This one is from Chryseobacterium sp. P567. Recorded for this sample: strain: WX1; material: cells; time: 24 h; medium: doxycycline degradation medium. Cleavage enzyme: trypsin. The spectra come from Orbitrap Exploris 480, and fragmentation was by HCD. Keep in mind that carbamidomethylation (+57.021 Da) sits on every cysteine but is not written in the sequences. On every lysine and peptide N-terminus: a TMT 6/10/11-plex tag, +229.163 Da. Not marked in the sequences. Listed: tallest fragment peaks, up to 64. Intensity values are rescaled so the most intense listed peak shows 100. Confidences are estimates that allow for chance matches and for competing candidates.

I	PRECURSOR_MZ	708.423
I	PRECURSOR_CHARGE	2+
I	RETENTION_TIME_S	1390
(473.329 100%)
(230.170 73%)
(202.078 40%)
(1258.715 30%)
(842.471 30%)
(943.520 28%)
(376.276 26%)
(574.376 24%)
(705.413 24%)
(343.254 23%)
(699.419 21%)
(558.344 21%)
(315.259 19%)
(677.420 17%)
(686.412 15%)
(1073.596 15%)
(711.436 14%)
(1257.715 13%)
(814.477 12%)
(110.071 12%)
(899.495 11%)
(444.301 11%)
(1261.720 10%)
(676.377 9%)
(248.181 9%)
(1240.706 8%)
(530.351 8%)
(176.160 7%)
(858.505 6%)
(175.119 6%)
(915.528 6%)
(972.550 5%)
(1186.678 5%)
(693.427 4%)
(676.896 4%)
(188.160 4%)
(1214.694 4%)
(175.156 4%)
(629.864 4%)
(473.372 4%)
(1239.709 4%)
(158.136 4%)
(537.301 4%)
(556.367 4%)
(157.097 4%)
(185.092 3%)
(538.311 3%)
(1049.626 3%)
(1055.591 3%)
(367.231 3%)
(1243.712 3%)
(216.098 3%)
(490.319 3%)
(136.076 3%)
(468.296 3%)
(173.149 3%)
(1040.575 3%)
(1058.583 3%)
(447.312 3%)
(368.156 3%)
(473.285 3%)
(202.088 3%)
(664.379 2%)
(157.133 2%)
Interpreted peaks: 376.28 = y1 +K | 473.33 = y2 +P | 574.38 = y3 +T | 711.44 = y4 +H | 858.51 = y5 +F | 972.55 = y6 +N | 1073.60 = y7 +T | 537.30 = y7(2+) | 343.25 = b1 +I | 444.30 = b2 +T | 558.34 = b3 +N | 705.41 = b4 +F | 842.47 = b5 +H | 943.52 = b6 +T | 1040.58 = b7 +P | 556.37 = y3-H2O | 693.43 = y4-H2O | 1055.59 = y7-H2O | 315.26 = a1 | 530.35 = a3 | 677.42 = a4 | 814.48 = a5 | 915.53 = a6 | 699.42 = prec-H2O(2+) | 216.10 = int(TN) | 110.07 = immonium H | 230.17 = whole tag
Candidates:
1. ITNFHTPK (prob. 99%)
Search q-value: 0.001
Measured neutral mass: 1414.831 Da
Order not shown by the fragments: none